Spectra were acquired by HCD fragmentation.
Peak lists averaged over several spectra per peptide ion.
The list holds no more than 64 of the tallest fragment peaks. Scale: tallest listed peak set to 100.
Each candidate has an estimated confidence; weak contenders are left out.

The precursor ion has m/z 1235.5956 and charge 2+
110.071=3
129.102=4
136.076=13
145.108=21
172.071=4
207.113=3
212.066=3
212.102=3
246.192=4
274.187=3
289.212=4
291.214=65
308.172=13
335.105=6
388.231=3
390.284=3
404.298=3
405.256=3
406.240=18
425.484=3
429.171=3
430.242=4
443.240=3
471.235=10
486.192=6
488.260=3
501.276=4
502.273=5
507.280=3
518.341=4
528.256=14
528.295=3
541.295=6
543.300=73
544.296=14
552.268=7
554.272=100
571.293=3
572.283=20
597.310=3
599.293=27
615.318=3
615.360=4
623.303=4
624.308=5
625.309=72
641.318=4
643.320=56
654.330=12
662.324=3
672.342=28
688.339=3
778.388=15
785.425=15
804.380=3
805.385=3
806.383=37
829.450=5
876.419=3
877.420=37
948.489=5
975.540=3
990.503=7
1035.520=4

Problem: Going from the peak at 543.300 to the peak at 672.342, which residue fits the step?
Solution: With a residue mass of 129.043, glutamate (E) matches the gap of 129.042.

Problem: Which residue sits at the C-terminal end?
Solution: It is lysine (K).

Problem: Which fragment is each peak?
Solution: 291.21 [y1], 406.24 [y2], 543.30 [y3], 672.34 [y4], 785.43 [y5], 948.49 [y6], 1035.52 [y7], 308.17 [b1], 471.24 [b2], 572.28 [b3], 643.32 [b4], 806.38 [b5], 877.42 [b6], 990.50 [b7], 274.19 [y1-NH3], 388.23 [y2-H2O], 654.33 [y4-H2O], 554.27 [b3-H2O], 625.31 [b4-H2O], 443.24 [a2], 615.32 [a4], 778.39 [a5], 110.07 [H immonium], 136.08 [Y immonium], 145.11 [intact tag], 544.30 [y3 iso1]

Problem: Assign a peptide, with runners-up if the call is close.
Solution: [iTRAQ4plex]-YYTAYALEGVC[Carbamidomethyl]SYLEHDK[iTRAQ4plex], probability 99%

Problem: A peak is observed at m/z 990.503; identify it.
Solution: Ion: b7. m/z: 990.503. Corresponds to the first 7 residues (YYTAYAL), charge 1+.